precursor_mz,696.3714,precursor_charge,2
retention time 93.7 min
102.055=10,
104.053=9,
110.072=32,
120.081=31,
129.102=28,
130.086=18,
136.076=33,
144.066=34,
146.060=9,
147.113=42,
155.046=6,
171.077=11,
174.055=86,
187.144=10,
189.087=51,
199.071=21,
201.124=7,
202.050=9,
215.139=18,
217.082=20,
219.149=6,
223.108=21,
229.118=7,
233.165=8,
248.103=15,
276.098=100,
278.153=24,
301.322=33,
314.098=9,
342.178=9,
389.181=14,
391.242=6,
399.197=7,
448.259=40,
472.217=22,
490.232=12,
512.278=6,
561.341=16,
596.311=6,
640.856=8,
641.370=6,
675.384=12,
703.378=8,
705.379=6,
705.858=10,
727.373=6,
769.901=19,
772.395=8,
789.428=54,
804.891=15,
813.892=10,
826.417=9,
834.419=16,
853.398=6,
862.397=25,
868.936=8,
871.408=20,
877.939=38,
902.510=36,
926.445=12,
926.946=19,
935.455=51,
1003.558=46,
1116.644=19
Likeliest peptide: GW[Dioxidation]LTINNIGIMK - probable, 90%
Chemical formula: C62H102N16O18S; Calculated monoisotopic mass: 1390.7279 Da; Share of listed intensity explained: 41%; From protein: Dynamin-1 (Dnm1, P39053); Protein positions: 524-535; Order not fixed by the main ion series: G1-W2, G9-I10
Peak identities: 104.053 = imm. M; 129.102 = y1-H2O; 130.086 = y1-NH3; 147.113 = y1; 248.103 = a2; 276.098 = b2; 278.153 = y2; 342.178 = int INN; 389.181 = b3; 399.197 = int NNIG; 448.259 = y4; 472.217 = b4-H2O; 490.232 = b4; 561.341 = y5; 675.384 = y6; 772.395 = y7-NH3; 789.428 = y7; 902.510 = y8; 1003.558 = y9; 1116.644 = y10

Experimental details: The sample was sourced from Mus musculus. Sample conditions: strain: C57BL/10J; extract: SDS lysate, MED FASP LysC and trypsin digest. Enzyme: trypsin. Note that the data were acquired on Q Exactive HF with HCD fragmentation.